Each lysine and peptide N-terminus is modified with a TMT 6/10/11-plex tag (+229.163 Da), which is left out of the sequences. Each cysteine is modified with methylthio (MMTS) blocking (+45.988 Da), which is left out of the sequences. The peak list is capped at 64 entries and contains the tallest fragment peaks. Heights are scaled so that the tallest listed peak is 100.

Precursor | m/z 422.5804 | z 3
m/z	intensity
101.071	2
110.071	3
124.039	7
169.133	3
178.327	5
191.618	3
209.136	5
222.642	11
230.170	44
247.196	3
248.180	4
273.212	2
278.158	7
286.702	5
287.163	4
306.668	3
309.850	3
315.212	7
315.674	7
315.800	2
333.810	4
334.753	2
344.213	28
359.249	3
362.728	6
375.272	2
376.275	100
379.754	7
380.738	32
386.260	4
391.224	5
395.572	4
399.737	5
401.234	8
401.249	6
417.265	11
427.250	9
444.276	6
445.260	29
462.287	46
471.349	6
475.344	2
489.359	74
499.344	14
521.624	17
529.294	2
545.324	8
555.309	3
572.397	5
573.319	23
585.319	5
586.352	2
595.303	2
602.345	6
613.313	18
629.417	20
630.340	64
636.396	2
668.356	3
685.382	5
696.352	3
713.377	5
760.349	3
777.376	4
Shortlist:
1. NTQGM(ox)LK, very strong
Molecular formula: C48[13C]8H98N12[15N]2O16S | Precursor error: -1.7 ppm | Cleavages seen: 6 of 6 | From protein: Myosin-4 (Myh4, Q5SX39) | Protein's organism: Mus musculus | Precursor neutral mass: 1264.719 Da | Residues the ladder does not order: none
Fragment ions: 101.071 = Imm-Q; 230.170 = intact tag; 344.213 = b1; 359.249 = y1-NH3; 376.275 = y1; 401.249 = parent-CH4SO^3+; 417.265 = a2; 427.250 = b2-H2O; 445.260 = b2; 471.349 = y2-H2O; 489.359 = y2; 545.324 = a3; 555.309 = b3-H2O; 572.397 = y3-CH4SO; 573.319 = b3; 602.345 = a4; 613.313 = b4-NH3; 629.417 = y4-CH4SO; 630.340 = b4; 636.396 = y3; 713.377 = b5-CH4SO; 760.349 = b5-NH3; 777.376 = b5

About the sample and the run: Organism: Mus musculus. Sample details: strain: C57BL/6J; material: quadriceps muscle; extract: TiO2 phosphopeptide enrichment (acetyl-lysine flow-through); sex: male; mixed groups: young, aged, aged + Corylin, pooled reference. Protein cleavage by trypsin. Spectra from Orbitrap Fusion Lumos.